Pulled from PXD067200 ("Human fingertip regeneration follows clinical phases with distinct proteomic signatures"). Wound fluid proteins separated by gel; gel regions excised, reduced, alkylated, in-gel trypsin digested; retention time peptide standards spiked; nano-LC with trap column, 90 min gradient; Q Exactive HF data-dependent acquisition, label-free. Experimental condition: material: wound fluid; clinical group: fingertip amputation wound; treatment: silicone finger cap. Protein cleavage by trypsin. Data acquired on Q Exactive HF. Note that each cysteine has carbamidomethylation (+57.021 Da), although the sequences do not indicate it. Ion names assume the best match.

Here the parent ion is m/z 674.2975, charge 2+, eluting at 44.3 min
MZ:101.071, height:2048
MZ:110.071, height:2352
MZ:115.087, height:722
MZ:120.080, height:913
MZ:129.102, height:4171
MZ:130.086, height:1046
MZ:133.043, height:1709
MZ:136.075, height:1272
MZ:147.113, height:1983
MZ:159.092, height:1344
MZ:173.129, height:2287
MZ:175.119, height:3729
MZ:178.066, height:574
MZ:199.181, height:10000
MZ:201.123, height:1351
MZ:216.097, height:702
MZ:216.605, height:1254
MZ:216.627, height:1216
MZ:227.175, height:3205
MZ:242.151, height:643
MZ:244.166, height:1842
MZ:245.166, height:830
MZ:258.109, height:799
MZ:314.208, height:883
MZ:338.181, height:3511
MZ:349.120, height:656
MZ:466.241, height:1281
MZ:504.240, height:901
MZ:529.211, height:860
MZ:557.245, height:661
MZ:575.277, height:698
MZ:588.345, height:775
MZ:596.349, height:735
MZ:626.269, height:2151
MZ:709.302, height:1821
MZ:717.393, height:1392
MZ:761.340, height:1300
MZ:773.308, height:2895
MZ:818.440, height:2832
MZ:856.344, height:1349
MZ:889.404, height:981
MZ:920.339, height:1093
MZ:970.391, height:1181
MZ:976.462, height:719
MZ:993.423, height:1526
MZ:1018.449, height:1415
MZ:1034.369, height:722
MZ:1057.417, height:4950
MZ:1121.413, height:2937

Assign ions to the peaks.
y1 +R at 175.119, y2 +Y at 338.181, y3 +Q at 466.241, y4 +C at 626.269, y5 +M(ox) at 773.308, y6 +M(ox) at 920.339, y7 +N at 1034.369, y8 +S at 1121.413, b2 +LL at 227.175, b3 +S at 314.208, b5 +NM(ox) at 575.277, y5-64 at 709.302, y6-64 at 856.344, y8-64 at 1057.417, a2 at 199.181, immonium Q at 101.071, immonium C(cam) at 133.043, immonium Y at 136.075

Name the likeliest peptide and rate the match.
LLSNM(ox)M(ox)CQYR
ID confidence: 99%

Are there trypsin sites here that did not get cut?
No, none.

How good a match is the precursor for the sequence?
m/z calculated: 674.2963. Resulting error: +1.7 ppm.

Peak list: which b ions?
b2, b3 and b5.